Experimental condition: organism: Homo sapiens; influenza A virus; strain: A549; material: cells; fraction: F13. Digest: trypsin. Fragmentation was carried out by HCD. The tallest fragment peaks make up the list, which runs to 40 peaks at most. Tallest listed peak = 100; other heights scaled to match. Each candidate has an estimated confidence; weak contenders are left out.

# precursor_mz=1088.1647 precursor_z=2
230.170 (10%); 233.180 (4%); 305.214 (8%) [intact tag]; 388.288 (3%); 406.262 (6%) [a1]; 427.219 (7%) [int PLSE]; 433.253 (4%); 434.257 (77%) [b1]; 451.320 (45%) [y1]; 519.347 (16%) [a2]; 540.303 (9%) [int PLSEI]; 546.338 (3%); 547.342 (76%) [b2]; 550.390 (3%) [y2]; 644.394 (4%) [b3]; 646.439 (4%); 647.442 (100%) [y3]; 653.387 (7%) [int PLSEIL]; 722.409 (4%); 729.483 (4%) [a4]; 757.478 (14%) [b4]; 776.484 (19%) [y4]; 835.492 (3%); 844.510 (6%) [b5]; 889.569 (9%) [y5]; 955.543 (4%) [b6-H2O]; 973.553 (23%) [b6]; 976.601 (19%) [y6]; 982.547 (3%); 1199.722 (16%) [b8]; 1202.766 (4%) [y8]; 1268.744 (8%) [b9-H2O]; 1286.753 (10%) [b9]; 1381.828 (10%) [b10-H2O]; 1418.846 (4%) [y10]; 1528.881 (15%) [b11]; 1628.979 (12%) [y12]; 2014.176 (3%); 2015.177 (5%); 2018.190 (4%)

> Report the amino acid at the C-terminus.
It is lysine (K).

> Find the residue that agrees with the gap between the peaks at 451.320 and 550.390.
gap=99.070; residue=valine (V); residue mass=99.068

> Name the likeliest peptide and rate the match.
- [+304.2071]-EIPLSEILSLEPVK[+304.2071] (secure)

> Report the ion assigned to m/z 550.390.
m/z 550.390 is labelled y2, which refers to the last 2 residues (VK), charge 1+.